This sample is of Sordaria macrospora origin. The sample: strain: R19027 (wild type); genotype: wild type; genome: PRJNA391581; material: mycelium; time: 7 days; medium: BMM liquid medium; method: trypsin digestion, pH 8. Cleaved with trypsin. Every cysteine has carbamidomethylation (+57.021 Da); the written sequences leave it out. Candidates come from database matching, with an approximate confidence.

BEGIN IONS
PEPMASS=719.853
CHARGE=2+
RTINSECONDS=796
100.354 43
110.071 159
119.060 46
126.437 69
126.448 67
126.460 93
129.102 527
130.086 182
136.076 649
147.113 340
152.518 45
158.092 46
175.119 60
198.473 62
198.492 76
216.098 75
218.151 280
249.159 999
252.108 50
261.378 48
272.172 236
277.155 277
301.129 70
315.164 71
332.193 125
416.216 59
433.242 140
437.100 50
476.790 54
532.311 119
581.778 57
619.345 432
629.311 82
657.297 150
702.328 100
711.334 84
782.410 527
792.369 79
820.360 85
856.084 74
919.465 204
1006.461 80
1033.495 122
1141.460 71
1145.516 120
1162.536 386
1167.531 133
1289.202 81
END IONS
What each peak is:
147.113,y1 +K
218.151,y2 +A
332.193,y3 +N
433.242,y4 +T
532.311,y5 +V
619.345,y6 +S
782.410,y7 +Y
919.465,y8 +H
1033.495,y9 +N
1162.536,y10 +E
581.778,y10^2
277.155,b2 +YI
657.297,b5 +ENH
820.360,b6 +Y
1006.461,b8 +SV
129.102,y1-18
130.086,y1-17
315.164,y3-17
416.216,y4-17
1145.516,y10-17
629.311,y11-18^2
249.159,a2
792.369,a6
711.334,precursor-17^2
216.098,TN internal
252.108,NH internal
301.129,HY internal
110.071,imm(H)
136.076,imm(Y)
Call: YIENHYSVTNAK
Reliability: 99%
Monoisotopic mass: 1437.6888 Da
Cleavages seen: 10 of 11
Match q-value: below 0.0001
Source protein: Uncharacterized protein (SMACR_07808, A0A8S8ZNR6)
Precursor neutral mass: 1437.691 Da